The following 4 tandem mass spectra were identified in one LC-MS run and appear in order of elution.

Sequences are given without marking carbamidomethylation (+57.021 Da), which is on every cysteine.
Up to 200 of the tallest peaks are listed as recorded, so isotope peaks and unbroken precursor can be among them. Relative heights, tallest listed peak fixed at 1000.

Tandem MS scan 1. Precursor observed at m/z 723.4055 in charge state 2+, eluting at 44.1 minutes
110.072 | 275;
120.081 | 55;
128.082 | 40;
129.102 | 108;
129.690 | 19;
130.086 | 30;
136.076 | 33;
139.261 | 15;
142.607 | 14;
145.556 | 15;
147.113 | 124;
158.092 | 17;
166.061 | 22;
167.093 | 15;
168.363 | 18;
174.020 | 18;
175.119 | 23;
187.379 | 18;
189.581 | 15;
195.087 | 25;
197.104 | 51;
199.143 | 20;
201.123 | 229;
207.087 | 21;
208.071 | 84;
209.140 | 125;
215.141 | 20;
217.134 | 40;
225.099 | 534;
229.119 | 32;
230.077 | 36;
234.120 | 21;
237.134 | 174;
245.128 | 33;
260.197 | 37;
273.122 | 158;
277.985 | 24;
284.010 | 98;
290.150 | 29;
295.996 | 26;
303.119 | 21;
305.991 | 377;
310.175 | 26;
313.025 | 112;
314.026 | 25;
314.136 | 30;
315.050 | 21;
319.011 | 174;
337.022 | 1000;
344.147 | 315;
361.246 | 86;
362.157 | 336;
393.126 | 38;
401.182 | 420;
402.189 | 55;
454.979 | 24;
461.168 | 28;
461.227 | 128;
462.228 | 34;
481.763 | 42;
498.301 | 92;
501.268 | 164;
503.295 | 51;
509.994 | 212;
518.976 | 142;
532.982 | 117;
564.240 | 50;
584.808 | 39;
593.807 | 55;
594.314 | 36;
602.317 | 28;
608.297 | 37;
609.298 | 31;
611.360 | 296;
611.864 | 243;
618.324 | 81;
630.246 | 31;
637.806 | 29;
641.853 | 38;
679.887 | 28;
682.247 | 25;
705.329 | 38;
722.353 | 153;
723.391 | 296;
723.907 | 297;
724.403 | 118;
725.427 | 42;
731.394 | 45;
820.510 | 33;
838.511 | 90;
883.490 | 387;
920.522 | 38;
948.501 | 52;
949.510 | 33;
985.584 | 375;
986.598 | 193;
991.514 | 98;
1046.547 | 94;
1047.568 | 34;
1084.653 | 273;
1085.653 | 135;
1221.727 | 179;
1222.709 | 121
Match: SHHVFLNLHTLK 0.99
Mods: none
Precursor mass error: +1.7 ppm
Share of listed intensity explained: 38%
Bond coverage: 10 of 11
Protein: Ubiquitin carboxyl-terminal hydrolase 39 (USP39, Q53GS9)
Residues the ladder does not order: N7-L8
Fragment matches: y1 = 147.113, y2 = 260.197, y3 = 361.246, y4 = 498.301, y6 = 725.427, y7 = 838.511, y8 = 985.584, y9 = 1084.653, y10 = 1221.727, y10^2 = 611.360, y11^2 = 679.887, b2 = 225.099, b3 = 362.157, b4 = 461.227, b5 = 608.297, b8 = 948.501, b10^2 = 593.807, y1-H2O = 129.102, y1-NH3 = 130.086, y7-H2O = 820.510, b2-H2O = 207.087, b3-H2O = 344.147, b10-H2O^2 = 584.808, a2 = 197.104, H immonium = 110.072, F immonium = 120.081, b4 13C = 462.228, b10^2 13C = 594.314, b5 13C = 609.298, y10^2 13C = 611.864, b8 13C = 949.510, y9 13C = 1085.653

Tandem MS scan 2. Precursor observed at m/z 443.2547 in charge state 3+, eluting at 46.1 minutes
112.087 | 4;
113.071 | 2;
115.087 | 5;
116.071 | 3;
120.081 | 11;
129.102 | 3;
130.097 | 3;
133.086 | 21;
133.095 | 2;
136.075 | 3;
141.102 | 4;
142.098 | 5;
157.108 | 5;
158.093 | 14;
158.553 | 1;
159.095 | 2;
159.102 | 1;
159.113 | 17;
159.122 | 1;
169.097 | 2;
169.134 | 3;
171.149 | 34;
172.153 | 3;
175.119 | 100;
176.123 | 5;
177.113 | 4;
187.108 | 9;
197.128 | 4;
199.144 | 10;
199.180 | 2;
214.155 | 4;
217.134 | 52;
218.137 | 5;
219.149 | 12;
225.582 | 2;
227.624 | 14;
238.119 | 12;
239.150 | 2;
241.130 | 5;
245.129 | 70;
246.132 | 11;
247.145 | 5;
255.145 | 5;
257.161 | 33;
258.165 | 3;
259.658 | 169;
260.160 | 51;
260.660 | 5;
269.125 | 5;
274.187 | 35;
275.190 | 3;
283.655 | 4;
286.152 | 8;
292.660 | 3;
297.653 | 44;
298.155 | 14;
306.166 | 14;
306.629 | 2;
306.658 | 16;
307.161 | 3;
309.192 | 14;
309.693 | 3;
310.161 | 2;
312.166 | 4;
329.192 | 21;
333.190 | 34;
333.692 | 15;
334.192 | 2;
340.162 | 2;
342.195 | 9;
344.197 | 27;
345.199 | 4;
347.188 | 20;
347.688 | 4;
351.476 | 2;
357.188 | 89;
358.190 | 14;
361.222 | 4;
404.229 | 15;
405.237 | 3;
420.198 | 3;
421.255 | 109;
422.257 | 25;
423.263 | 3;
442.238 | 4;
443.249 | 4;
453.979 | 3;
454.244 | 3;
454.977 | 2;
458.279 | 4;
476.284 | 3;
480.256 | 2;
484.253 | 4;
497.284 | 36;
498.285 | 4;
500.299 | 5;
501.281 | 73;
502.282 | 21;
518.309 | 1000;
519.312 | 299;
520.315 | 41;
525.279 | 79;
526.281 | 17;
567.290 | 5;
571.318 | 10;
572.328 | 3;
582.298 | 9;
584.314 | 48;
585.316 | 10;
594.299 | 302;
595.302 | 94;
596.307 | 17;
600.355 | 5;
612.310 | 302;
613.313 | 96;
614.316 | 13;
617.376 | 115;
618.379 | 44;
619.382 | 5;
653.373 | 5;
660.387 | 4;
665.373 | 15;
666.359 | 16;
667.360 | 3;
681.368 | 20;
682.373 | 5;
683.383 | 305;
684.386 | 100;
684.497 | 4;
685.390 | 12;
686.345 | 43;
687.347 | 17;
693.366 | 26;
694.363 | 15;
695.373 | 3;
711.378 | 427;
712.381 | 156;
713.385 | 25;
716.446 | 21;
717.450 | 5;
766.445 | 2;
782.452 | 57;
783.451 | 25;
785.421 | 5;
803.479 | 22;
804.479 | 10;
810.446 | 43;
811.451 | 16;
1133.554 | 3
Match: REAPASVVPFVR 0.99
Mods: none
Precursor mass error: +1.1 ppm
Share of listed intensity explained: 93%
Bond coverage: 10 of 11
Protein: Ubiquitin carboxyl-terminal hydrolase 39 (USP39, Q53GS9)
Residues the ladder does not order: R1-E2
Fragment matches: y1 = 175.119, y2 = 274.187, y3 = 421.255, y4 = 518.309, y4^2 = 259.658, y5 = 617.376, y5^2 = 309.192, y6 = 716.446, y7 = 803.479, b2 = 286.152, b3 = 357.188, b4 = 454.244, b4^2 = 227.624, b5 = 525.279, b6 = 612.310, b6^2 = 306.658, b7 = 711.378, b8 = 810.446, y1-H2O = 157.108, y1-NH3 = 158.093, y2-NH3 = 257.161, y3-NH3 = 404.229, y4-H2O = 500.299, y4-NH3 = 501.281, y5-NH3 = 600.355, b2-NH3 = 269.125, b3-NH3 = 340.162, b6-H2O = 594.299, b6-H2O^2 = 297.653, b7-H2O = 693.366, b7-H2O^2 = 347.188, a3 = 329.192, a5 = 497.284, a6 = 584.314, a7 = 683.383, a8 = 782.452, internal AP-CO = 141.102, internal SV-CO = 159.113, internal AP = 169.097, internal VP-CO = 169.134, internal VV-CO = 171.149, internal SV = 187.108, internal VP = 197.128, internal VV = 199.144, internal PF-CO = 217.134, internal FV-CO = 219.149, internal PF = 245.129, internal FV = 247.145, internal VPF = 344.197, R-NH3 immonium = 112.087, F immonium = 120.081, y1-NH3 13C = 159.095, internal VV-CO 13C = 172.153, y1 13C = 176.123, internal PF-CO 13C = 218.137, internal PF 13C = 246.132, y2-NH3 13C = 258.165, y4^2 13C = 260.160, y4^2 13C2 = 260.660, y2 13C = 275.190, b6-H2O^2 13C = 298.155, b6^2 13C = 307.161, y5^2 13C = 309.693, internal VPF 13C = 345.199, b7-H2O^2 13C = 347.688, b3 13C = 358.190, y3 13C = 422.257, y3 13C2 = 423.263, a5 13C = 498.285, y4-NH3 13C = 502.282, y4 13C = 519.312, y4 13C2 = 520.315, b5 13C = 526.281, a6 13C = 585.316, b6-H2O 13C = 595.302, b6-H2O 13C2 = 596.307, b6 13C = 613.313, b6 13C2 = 614.316, y5 13C = 618.379, y5 13C2 = 619.382, a7 13C = 684.386, a7 13C2 = 685.390, b7-H2O 13C = 694.363, b7-H2O 13C2 = 695.373, b7 13C = 712.381, b7 13C2 = 713.385, y6 13C = 717.450, a8 13C = 783.451, y7 13C = 804.479, b8 13C = 811.451

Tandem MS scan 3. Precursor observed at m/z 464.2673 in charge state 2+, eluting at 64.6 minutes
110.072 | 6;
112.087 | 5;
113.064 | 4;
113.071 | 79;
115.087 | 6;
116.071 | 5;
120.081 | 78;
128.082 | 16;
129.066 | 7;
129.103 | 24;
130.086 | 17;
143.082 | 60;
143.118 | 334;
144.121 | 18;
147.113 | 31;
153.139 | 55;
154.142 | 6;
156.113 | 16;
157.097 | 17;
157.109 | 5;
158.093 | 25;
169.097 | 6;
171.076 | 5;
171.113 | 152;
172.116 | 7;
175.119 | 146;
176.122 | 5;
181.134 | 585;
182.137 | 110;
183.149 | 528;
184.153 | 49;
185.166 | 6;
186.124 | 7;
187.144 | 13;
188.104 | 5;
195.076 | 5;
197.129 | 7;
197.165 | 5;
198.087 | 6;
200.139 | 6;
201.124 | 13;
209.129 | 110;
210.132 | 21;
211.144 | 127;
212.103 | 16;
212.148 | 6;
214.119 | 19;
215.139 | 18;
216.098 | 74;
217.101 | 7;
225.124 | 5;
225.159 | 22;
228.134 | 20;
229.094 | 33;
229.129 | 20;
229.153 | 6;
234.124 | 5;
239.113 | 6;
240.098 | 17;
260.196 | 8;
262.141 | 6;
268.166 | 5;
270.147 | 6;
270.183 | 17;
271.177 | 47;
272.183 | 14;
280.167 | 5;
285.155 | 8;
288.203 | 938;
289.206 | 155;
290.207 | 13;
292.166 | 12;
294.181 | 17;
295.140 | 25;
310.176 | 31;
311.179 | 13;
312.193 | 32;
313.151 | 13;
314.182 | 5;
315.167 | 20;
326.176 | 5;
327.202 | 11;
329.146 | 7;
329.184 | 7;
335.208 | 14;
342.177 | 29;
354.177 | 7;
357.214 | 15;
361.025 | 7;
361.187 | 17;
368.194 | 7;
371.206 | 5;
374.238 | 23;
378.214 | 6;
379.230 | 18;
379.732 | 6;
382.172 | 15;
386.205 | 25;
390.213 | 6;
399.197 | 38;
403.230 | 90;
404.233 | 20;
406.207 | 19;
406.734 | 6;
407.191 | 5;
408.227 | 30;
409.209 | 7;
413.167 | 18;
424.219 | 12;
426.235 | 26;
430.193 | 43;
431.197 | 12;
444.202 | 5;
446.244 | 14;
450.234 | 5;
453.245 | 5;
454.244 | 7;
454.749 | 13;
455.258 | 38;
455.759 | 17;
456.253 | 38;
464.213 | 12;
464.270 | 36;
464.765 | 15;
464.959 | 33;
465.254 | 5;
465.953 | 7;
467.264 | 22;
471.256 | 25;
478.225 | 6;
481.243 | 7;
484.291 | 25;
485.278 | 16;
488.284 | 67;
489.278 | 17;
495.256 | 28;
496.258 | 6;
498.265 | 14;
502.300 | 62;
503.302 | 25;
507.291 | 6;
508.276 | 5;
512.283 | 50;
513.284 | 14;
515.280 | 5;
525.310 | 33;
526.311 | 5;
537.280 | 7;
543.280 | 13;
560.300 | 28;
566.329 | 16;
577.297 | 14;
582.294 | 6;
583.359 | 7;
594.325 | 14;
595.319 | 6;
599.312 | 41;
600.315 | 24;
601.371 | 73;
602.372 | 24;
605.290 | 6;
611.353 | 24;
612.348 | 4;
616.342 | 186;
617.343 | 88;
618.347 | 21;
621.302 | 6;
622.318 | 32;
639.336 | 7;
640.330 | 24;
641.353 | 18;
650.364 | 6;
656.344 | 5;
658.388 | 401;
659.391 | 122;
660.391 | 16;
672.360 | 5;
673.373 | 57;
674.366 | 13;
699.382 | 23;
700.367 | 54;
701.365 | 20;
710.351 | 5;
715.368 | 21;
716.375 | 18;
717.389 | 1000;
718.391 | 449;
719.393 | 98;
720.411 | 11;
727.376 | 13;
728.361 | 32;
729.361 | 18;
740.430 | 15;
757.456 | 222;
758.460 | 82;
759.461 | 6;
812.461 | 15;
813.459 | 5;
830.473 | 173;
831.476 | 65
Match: PITNVDLR 0.99
Mods: none
Precursor mass error: +1.6 ppm
Share of listed intensity explained: 55%
Bond coverage: 7 of 7
Protein: Ubiquitin carboxyl-terminal hydrolase 39 (USP39, Q53GS9)
Residues the ladder does not order: none
Fragment matches: y1 = 175.119, y2 = 288.203, y3 = 403.230, y4 = 502.300, y5 = 616.342, y6 = 717.389, y7 = 830.473, b2 = 211.144, b3 = 312.193, b4 = 426.235, b6 = 640.330, y1-H2O = 157.109, y1-NH3 = 158.093, y2-NH3 = 271.177, y3-NH3 = 386.205, y4-H2O = 484.291, y5-NH3 = 599.312, y6-H2O = 699.382, y6-NH3 = 700.367, y7-H2O = 812.461, y7-H2O^2 = 406.734, b3-H2O = 294.181, b4-H2O = 408.227, b4-NH3 = 409.209, b5-H2O = 507.291, b5-NH3 = 508.276, b6-H2O = 622.318, a2 = 183.149, p-H2O^2 = 455.258, p^2 = 464.270, internal NV-CO = 186.124, internal IT-CO = 187.144, internal TN-CO = 188.104, internal IT-H2O = 197.129, internal TN-H2O = 198.087, internal NV = 214.119, internal IT = 215.139, internal TN = 216.098, internal TNV = 315.167, internal NVD = 329.146, internal ITN = 329.184, internal TNVD = 430.193, R-NH3 immonium = 112.087, y1 13C = 176.122, a2 13C = 184.153, b2 13C = 212.148, internal TN 13C = 217.101, y2-NH3 13C = 272.183, y2 13C = 289.206, y2 13C2 = 290.207, y3 13C = 404.233, internal TNVD 13C = 431.197, p-H2O^2 13C = 455.759, y4 13C = 503.302, y5-NH3 13C = 600.315, y5 13C = 617.343, y5 13C2 = 618.347, y6-NH3 13C = 701.365, y6 13C = 718.391, y6 13C2 = 719.393, y7-H2O 13C = 813.459, y7 13C = 831.476

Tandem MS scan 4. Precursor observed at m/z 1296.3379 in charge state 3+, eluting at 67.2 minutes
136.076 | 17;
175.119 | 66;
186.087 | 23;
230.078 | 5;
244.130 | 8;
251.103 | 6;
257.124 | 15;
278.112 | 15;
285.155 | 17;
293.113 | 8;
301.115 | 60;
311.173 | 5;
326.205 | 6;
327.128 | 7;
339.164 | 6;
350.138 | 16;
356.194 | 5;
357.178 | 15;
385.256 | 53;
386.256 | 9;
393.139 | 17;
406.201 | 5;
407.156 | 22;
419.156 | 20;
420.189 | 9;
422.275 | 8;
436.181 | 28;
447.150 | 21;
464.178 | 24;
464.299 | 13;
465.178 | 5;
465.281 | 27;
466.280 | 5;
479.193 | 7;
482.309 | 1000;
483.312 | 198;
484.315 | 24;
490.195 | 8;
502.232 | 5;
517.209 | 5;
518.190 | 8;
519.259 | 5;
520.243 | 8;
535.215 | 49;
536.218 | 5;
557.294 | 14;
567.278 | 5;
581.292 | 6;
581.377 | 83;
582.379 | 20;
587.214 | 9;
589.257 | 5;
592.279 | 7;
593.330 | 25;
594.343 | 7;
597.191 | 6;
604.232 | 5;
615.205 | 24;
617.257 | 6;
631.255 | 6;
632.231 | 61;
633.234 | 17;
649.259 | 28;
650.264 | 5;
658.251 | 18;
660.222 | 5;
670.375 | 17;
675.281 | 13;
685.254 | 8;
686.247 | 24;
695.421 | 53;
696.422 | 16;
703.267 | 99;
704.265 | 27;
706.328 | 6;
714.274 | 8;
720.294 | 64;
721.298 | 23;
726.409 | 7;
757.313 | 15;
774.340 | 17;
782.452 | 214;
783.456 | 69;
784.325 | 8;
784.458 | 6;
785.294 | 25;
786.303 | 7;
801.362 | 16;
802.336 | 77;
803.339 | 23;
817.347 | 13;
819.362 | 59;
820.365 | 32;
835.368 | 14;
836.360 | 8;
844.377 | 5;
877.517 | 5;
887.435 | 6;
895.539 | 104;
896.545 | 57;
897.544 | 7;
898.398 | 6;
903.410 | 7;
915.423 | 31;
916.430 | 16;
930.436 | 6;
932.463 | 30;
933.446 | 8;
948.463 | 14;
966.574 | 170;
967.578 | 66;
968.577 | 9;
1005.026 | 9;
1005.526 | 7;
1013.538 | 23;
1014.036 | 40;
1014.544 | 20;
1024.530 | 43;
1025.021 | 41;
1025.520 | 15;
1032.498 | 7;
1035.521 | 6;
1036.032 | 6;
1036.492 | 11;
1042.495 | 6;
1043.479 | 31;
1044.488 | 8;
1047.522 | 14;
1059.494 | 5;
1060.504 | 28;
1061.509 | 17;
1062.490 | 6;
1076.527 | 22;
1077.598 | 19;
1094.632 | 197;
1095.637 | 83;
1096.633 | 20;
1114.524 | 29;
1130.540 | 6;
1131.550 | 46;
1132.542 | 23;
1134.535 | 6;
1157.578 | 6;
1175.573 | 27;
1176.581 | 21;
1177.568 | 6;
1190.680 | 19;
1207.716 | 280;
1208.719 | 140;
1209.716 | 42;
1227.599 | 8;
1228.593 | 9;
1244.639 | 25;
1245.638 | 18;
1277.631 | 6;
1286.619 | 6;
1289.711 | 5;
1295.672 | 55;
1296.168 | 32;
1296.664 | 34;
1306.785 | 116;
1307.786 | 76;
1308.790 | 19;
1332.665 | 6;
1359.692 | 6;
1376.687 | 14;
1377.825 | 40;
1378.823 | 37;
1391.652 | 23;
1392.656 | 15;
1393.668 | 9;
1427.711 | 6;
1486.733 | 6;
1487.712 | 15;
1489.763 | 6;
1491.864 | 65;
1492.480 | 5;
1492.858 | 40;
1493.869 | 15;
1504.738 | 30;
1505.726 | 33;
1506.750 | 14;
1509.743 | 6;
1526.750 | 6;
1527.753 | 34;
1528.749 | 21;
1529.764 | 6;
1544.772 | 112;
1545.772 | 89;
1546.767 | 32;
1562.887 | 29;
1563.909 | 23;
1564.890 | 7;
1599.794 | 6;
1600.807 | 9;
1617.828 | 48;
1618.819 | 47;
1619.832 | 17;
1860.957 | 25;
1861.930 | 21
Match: (ac)-YDGTTYLPGIVGLNNIKANDYANAVLQALSNVPPLR 0.85
Mods: acetylation on the N-terminus
Precursor mass error: -8.9 ppm
Share of listed intensity explained: 59%
Bond coverage: 15 of 35
Protein: Ubiquitin carboxyl-terminal hydrolase 39 (USP39, Q53GS9)
Residues the ladder does not order: Y1-N14, N15-K17, A18-A22, P34-L35
Fragment matches: y1 = 175.119, y3 = 385.256, y4 = 482.309, y5 = 581.377, y6 = 695.421, y7 = 782.452, y8 = 895.539, y9 = 966.574, y10 = 1094.632, y11 = 1207.716, y12 = 1306.785, y13 = 1377.825, y14 = 1491.864, y19^2 = 1013.538, b14 = 1506.750, y4-H2O = 464.299, y4-NH3 = 465.281, y11-NH3 = 1190.680, y19-NH3^2 = 1005.026, a2 = 293.113, a3 = 350.138, internal AN = 186.087, internal ND = 230.078, internal ANA = 257.124, internal GLN = 285.155, internal AND = 301.115, internal NVP = 311.173, internal ANAV = 356.194, internal NDY = 393.139, internal YANA = 420.189, internal ANDY = 464.178, Y immonium = 136.076, y3 13C = 386.256, internal ANDY 13C = 465.178, y4-NH3 13C = 466.280, y4 13C = 483.312, y4 13C2 = 484.315, y5 13C = 582.379, y6 13C = 696.422, y7 13C = 783.456, y7 13C2 = 784.458, y8 13C = 896.545, y8 13C2 = 897.544, y9 13C = 967.578, y9 13C2 = 968.577, y19-NH3^2 13C = 1005.526, y19^2 13C = 1014.036, y19^2 13C2 = 1014.544, y10 13C = 1095.637, y10 13C2 = 1096.633, y11 13C = 1208.719, y11 13C2 = 1209.716, y12 13C = 1307.786, y12 13C2 = 1308.790, y13 13C = 1378.823, y14 13C = 1492.858, y14 13C2 = 1493.869

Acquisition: The sample was prepared from Homo sapiens. Fragmentation: HCD.